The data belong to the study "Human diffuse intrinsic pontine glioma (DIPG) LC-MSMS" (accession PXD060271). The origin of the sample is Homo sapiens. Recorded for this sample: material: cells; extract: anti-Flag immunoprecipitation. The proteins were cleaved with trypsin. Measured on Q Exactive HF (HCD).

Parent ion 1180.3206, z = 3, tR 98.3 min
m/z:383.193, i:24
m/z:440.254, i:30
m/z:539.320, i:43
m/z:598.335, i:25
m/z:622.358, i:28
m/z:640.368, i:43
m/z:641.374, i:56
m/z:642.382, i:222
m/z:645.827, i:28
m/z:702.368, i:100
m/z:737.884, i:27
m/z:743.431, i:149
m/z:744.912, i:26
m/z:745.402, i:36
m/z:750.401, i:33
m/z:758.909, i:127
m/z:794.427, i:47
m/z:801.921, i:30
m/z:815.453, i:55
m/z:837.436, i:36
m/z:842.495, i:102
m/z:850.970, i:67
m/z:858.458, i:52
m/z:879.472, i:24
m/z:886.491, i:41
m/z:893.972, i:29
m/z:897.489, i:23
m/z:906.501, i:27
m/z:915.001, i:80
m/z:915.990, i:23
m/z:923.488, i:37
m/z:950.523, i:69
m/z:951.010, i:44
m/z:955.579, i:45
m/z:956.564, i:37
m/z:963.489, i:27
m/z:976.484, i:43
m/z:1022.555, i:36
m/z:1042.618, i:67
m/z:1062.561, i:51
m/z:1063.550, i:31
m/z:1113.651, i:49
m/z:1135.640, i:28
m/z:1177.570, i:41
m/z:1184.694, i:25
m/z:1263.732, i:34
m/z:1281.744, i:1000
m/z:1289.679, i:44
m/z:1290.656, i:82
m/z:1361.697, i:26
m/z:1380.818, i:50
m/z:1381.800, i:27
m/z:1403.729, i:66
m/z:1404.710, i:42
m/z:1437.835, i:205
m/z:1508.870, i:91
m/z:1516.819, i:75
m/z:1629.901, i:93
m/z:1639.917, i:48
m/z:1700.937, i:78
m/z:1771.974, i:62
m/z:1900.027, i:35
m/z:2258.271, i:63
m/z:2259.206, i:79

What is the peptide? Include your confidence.
LLLADENGHVGGLNLLAAGAMAGVPAASLVTPADVIK 98%

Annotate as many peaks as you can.
ion	m/z
y6	642.382
y7 +T	743.431
y8 +V	842.495
y9 +L	955.579
y10 +S	1042.618
y11 +A	1113.651
y12 +A	1184.694
y13 +P	1281.744
y13^2+	641.374
y14 +V	1380.818
y15 +G	1437.835
y16 +A	1508.870
y17 +M	1639.917
b9	963.489
b10 +V	1062.561
b13 +GGL	1289.679
b14 +N	1403.729
b14^2+	702.368
b15 +L	1516.819
b15^2+	758.909
b16 +L	1629.901
b16^2+	815.453
b17 +A	1700.937
b17^2+	850.970
b18 +A	1771.974
b18^2+	886.491
b19^2+ +G	915.001
b20 +A	1900.027
b20^2+	950.523
y13-18	1263.732
b15-17^2+	750.401
PADV internal	383.193
PAASL internal	440.254
PAASLV internal	539.320